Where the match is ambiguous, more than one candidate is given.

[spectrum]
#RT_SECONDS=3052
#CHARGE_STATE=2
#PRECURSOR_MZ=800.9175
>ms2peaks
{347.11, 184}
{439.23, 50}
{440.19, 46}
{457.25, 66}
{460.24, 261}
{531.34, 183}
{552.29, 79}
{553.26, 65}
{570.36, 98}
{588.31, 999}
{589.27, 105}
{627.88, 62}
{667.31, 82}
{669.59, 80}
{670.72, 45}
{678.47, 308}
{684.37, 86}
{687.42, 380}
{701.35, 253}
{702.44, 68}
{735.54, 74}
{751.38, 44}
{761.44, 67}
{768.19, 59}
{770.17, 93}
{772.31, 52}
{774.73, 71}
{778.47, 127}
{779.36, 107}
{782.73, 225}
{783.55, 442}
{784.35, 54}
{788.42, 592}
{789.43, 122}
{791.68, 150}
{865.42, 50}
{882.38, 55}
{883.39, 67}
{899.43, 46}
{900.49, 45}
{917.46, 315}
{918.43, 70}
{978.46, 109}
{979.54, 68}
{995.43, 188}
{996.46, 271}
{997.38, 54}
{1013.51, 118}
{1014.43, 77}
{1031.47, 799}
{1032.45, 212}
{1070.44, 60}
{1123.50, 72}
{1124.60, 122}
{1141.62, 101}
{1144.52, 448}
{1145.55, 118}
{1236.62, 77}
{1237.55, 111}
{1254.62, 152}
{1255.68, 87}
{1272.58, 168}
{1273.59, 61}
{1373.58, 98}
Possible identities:
- LNTQLNESIGALGN(deam)R - highly likely, 95%
Mods: deamidation on N14 | Formula: C66H113N21O25 | Monoisotopic mass: 1599.8216 Da | Bonds covered: 11 of 14 | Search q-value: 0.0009
What each peak is:
347.11  y3
460.24  y4
531.34  y5
588.31  y6
701.35  y7
788.42  y8
917.46  y9
1031.47  y10
1144.52  y11
1272.58  y12
1373.58  y13
687.42  y13++
457.25  b4
570.36  b5
684.37  b6
1013.51  b9
1070.44  b10
1141.62  b11
1254.62  b12
899.43  y9-H2O
678.47  y13-H2O++
439.23  b4-H2O
552.29  b5-H2O
667.31  b6-NH3
882.38  b8-H2O
883.39  b8-NH3
995.43  b9-H2O
996.46  b9-NH3
1123.50  b11-H2O
1124.60  b11-NH3
1236.62  b12-H2O
1237.55  b12-NH3
589.27  y6 13C
702.44  y7 13C
789.43  y8 13C
918.43  y9 13C
997.38  b9-NH3 13C
1032.45  y10 13C
1145.55  y11 13C
1255.68  b12 13C
1273.59  y12 13C

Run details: enzyme=trypsin. Spectra were acquired by CID fragmentation; the instrument was LTQ Orbitrap Velos. Fragment tolerance: 0.5 m/z.